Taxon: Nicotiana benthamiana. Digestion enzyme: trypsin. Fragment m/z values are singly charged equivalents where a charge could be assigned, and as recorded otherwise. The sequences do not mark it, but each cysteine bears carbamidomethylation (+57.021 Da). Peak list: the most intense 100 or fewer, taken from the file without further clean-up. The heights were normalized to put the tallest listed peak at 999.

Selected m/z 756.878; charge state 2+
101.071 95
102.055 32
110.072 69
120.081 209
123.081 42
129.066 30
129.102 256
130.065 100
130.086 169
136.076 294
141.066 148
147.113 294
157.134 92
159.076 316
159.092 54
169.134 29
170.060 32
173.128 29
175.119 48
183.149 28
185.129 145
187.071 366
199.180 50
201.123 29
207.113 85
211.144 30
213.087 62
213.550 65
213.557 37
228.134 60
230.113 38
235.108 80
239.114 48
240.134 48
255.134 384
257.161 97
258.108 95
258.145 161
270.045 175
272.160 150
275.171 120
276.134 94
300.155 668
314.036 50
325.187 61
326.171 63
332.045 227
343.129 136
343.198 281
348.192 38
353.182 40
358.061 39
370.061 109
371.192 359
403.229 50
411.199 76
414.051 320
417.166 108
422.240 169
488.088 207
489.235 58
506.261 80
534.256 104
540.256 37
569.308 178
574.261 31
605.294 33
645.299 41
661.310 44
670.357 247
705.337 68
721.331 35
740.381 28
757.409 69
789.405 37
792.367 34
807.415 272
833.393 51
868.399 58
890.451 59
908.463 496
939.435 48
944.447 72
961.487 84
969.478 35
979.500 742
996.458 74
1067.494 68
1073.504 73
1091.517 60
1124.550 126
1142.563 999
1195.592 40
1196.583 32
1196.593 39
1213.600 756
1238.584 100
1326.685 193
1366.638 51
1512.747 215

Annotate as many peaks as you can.
101.071 Q immonium, 110.072 H immonium, 120.081 F immonium, 129.102 y1-H2O, 130.086 y1-NH3, 136.076 Y immonium, 147.113 y1, 157.134 internal-AL-CO, 159.076 a2, 185.129 internal-AL, 187.071 b2, 207.113 internal-AY-CO, 235.108 internal-AY, 239.114 internal-TH, 257.161 y2-H2O, 258.145 y2-NH3, 272.160 a3, 275.171 y2, 276.134 internal-FQ, 300.155 b3, 343.198 a4, 348.192 internal-LAY, 353.182 b4-H2O, 371.192 b4, 411.199 internal-ATHT, 422.240 y3, 506.261 a5, 534.256 b5, 569.308 y4, 605.294 b6, 670.357 y5, 789.405 y6-H2O, 807.415 y6, 890.451 y7-H2O, 908.463 y7, 944.447 b9, 961.487 y8-H2O, 979.500 y8, 1073.504 b10-H2O, 1091.517 b10, 1124.550 y9-H2O, 1142.563 y9, 1195.592 y10-H2O, 1196.593 y10-H2O iso1, 1213.600 y10, 1238.584 b11, 1326.685 y11, 1366.638 b12, 1512.747 prec

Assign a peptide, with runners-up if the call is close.
- N(+0.98)ALAYATHTFFQK (confidence 0.98)